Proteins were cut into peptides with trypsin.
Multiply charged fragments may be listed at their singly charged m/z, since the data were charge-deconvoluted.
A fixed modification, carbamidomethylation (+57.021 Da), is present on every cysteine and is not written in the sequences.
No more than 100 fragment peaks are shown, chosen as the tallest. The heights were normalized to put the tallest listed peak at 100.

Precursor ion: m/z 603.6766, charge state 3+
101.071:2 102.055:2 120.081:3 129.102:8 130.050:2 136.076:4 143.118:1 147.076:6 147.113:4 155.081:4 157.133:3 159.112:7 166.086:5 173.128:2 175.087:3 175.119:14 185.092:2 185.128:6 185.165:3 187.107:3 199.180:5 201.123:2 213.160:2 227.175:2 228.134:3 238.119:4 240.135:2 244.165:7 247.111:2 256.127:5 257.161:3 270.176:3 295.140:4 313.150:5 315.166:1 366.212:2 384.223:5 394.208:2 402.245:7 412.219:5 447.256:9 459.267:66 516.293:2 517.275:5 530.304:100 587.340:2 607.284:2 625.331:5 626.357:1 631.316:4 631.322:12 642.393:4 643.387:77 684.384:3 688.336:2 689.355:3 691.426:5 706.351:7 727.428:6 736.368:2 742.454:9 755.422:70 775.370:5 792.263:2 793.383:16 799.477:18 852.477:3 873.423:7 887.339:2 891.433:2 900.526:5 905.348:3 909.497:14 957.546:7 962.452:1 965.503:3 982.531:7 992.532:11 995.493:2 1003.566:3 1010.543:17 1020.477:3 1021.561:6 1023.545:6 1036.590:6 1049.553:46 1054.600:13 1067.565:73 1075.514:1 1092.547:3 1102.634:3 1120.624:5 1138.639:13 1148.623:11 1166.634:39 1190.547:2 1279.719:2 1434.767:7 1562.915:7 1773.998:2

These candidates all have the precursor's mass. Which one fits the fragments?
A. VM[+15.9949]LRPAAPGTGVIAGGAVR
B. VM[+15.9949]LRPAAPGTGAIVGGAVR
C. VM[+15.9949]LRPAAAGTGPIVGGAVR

Choice A (VM[+15.9949]LRPAAPGTGVIAGGAVR).

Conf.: 99%
Assigned peaks: 530.304 -> y6+, 643.387 -> y7+, 1067.565 -> b11+, 755.422 -> b7+, 459.267 -> y5+, 1049.553 -> b11-H2O+, 1166.634 -> b12+, 799.477 -> y9+, 1010.543 -> b10+, 909.497 -> b9+, 175.119 -> y1+, 1138.639 -> a12+, 1054.600 -> y12+, 992.532 -> b10-H2O+, 1148.623 -> b12-H2O+, 742.454 -> y8+, 957.546 -> y11+, 1562.915 -> y17+, 402.245 -> y4+, 1036.590 -> y12-H2O+, 727.428 -> a7+, 185.128 -> int. IA, 691.426 -> b7-CH4SO+, 313.150 -> int. PGTG, 412.219 -> int. PGTGV, 900.526 -> y10+, 256.127 -> int. PGT, 155.081 -> int. PG, 238.119 -> int. PGT-H2O, 157.133 -> int. IA-CO, 852.477 -> b8+, 1003.566 -> b11-CH4SO+, 1102.634 -> b12-CH4SO+, 257.161 -> y2-NH3+, 185.165 -> int. VI-CO, 228.134 -> int. GAV, 684.384 -> b6+, 1279.719 -> b13+, 394.208 -> int. PAAPG, 247.111 -> b2+, 240.135 -> int. PAA, 516.293 -> b4+, 213.160 -> int. VI, 626.357 -> y7-NH3+, 315.166 -> int. GTGV